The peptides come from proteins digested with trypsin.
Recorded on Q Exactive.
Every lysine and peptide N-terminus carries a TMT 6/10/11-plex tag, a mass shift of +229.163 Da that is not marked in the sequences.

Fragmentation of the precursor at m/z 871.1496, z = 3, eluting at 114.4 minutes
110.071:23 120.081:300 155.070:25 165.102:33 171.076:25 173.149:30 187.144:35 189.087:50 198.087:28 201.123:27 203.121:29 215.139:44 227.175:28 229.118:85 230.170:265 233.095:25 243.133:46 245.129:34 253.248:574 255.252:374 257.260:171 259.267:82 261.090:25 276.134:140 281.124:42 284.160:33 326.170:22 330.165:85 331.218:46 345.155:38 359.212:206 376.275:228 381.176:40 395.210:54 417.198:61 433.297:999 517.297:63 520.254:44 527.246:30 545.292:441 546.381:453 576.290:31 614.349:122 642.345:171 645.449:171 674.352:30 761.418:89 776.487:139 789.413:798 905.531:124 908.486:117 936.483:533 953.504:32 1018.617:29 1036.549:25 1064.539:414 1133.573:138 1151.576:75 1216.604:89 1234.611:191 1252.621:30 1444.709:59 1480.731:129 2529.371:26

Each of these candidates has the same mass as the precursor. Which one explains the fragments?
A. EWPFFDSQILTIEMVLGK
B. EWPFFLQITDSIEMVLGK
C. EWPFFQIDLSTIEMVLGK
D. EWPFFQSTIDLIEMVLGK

EWPFFQSTIDLIEMVLGK, candidate D. Ion matches (b and y): 12 for A, 12 for B, 13 for C and 16 for D.

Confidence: 0.99
Peak identities: 120.081 -> immonium F, 171.076 -> internal ST-H2O, 187.144 -> internal TI-CO, 189.087 -> internal ST, 201.123 -> internal ID-CO, 215.139 -> internal TI, 227.175 -> internal LI, 229.118 -> internal ID, 230.170 -> tag ion, 233.095 -> internal EM-CO, 243.133 -> internal IE, 245.129 -> internal PF, 261.090 -> internal EM, 276.134 -> internal FQ, 330.165 -> internal TID, 331.218 -> a1, 359.212 -> b1, 376.275 -> y1, 417.198 -> internal STID, 433.297 -> y2, 517.297 -> a2, 520.254 -> internal PFFQ, 545.292 -> b2, 546.381 -> y3, 614.349 -> a3, 642.345 -> b3, 645.449 -> y4, 761.418 -> a4, 776.487 -> y5, 789.413 -> b4, 905.531 -> y6, 908.486 -> a5, 936.483 -> b5, 1018.617 -> y7, 1036.549 -> a6, 1064.539 -> b6, 1151.576 -> b7, 1234.611 -> b8-H2O, 1252.621 -> b8, 1480.731 -> b10